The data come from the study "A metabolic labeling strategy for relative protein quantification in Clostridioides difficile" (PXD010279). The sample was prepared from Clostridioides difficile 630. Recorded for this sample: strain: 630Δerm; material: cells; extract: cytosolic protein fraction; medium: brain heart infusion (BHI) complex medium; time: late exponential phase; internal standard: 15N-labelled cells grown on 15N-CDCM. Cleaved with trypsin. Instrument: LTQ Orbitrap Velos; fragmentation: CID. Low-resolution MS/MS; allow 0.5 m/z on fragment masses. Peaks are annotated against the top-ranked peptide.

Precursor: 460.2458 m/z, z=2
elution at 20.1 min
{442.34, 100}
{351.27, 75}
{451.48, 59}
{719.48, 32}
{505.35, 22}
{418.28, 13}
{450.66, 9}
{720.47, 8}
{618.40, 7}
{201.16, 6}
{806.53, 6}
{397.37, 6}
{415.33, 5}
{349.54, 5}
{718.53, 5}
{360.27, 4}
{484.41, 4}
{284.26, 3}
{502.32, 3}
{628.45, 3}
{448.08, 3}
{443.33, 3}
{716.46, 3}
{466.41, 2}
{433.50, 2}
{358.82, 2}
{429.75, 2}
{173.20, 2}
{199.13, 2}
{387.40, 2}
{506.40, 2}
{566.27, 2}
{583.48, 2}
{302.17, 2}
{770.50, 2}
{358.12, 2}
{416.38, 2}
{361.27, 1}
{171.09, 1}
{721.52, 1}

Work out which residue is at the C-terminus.
The residue is arginine (R).

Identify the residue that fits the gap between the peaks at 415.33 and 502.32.
Gap: 86.99 | Match: serine (S) | Residue mass: 87.03

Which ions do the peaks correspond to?
361.27  y3
418.28  y4
505.35  y5
618.40  y6
719.48  y7
360.27  y7 2+
806.53  y8
201.16  b2
415.33  b4
502.32  b5
351.27  y7-H2O 2+
284.26  b3-H2O
397.37  b4-H2O
484.41  b5-H2O
173.20  a2
387.40  a4
451.48  parent-H2O 2+
416.38  b4 iso1
506.40  y5 iso1
720.47  y7 iso1

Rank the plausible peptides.
ISTLSGGER
Reliability: very strong

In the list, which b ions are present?
b2, b4 and b5.

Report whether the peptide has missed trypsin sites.
Zero missed sites.